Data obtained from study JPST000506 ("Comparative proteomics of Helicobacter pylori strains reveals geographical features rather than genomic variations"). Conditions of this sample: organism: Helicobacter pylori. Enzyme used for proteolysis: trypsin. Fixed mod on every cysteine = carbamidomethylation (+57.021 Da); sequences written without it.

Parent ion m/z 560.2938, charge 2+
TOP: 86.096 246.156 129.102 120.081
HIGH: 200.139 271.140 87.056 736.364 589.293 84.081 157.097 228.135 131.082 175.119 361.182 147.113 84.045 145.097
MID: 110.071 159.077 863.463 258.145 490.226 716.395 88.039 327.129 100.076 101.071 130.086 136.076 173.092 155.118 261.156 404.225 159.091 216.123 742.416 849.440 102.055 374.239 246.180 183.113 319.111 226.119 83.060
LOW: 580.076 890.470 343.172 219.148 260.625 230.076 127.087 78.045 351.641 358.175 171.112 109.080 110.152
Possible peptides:
* GVNLFVEN[Deamidated]AR | 99%
Calculated monoisotopic mass: 1118.5720 Da
Precursor mass error: +0.9 ppm
Bonds covered: 8 of 9
Observed mass: 1118.573 Da
Peak annotations: 86.10 [immonium L/I], 246.16 [y2+], 129.10 [a2+], 120.08 [immonium F], 200.14 [NL-CO internal], 271.14 [b3+], 87.06 [immonium N], 736.36 [y6+], 589.29 [y5+], 157.10 [b2+], 228.14 [NL internal], 175.12 [y1+], 361.18 [y3+], 84.05 [immonium E-H2O], 490.23 [y4+], 849.44 [y7+], 102.06 [immonium E], 343.17 [y3-H2O+]